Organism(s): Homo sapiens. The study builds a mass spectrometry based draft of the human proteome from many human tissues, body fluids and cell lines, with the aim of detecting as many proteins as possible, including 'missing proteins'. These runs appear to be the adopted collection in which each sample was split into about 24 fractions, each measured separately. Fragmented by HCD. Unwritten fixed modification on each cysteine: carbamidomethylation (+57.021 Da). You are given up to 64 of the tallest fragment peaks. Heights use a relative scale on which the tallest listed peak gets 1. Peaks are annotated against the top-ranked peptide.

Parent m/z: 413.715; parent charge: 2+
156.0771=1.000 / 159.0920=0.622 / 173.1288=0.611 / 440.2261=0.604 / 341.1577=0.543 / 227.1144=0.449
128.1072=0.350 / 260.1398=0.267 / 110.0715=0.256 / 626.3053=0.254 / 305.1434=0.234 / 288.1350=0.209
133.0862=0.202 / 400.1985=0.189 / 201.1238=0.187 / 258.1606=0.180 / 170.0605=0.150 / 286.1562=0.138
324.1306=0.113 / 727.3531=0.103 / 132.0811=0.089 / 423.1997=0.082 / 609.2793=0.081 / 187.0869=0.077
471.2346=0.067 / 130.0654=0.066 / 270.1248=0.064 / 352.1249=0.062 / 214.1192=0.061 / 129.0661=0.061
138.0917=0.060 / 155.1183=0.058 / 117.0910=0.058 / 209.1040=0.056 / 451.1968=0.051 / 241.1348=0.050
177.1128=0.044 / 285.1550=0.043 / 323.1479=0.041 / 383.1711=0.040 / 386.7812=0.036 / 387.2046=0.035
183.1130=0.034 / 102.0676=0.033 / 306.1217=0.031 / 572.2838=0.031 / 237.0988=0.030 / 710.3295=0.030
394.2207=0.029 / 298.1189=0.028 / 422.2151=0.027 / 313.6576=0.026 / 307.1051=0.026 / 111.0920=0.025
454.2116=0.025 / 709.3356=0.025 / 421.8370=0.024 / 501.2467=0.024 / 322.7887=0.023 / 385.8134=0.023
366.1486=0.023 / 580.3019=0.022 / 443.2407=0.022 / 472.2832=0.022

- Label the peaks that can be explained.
  156.08  y1+ +H
227.11  y2+ +A
341.16  y3+ +N
440.23  y4+ +V
626.31  y5+ +W
313.66  y5++
727.35  y6+ +T
201.12  b2+ +VT
387.20  b3+ +W
209.10  y2-H2O+
323.15  y3-H2O+
324.13  y3-NH3+
422.22  y4-H2O+
423.20  y4-NH3+
609.28  y5-NH3+
305.14  y5-NH3++
710.33  y6-NH3+
183.11  b2-H2O+
173.13  a2+
214.12  int(VN)
258.16  int(WV-CO)
260.14  int(TW-CO)
270.12  int(TW-H2O)
285.16  int(VNA)
286.16  int(WV)
288.14  int(TW)
400.20  int(WVN)
471.23  int(WVNA)
501.25  int(TWVN)
110.07  imm. H
159.09  imm. W

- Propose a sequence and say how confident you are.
  VTWVNAH
Match confidence: very strong, 99%